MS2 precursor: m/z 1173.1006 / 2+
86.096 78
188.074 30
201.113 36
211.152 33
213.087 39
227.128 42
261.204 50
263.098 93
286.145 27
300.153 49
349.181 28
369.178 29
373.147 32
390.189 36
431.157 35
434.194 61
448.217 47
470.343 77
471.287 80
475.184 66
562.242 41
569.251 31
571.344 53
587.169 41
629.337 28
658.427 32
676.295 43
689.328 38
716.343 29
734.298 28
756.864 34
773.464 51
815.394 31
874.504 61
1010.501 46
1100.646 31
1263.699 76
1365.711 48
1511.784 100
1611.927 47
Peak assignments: {"y4": 470.343, "y6 +ST": 658.427, "y7 +N[Deamidated]": 773.464, "y8 +T": 874.504, "y12": 1365.711, "y14 +VF": 1611.927, "b3 +GEL": 300.153, "b5 +FD": 562.242, "b7-H2O": 716.343, "b8-H2O": 815.394, "int STP": 286.145, "imm L/I": 86.096}
Best candidate: GELFDATVFTYNITN[Deamidated]STPLLK
Est. probability: 0.85
Modified residues: deamidation on N15
Formula: C108H165N23O35
Theoretical neutral mass: 2344.1838 Da
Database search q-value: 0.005
Precursor neutral mass: 2344.187 Da
Residues the ladder does not order: G1-L3, F4-D5, A6-T7, V8-F9, T10-I13, S16-T17, P18-K21

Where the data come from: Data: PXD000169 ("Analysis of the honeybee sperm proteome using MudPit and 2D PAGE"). The sample was obtained from Apis mellifera. The sample: material: sperm; time: adult male, 2-3 weeks after emergence; method: MudPIT, strong cation exchange then C18, Agilent QTOF. Digested with trypsin.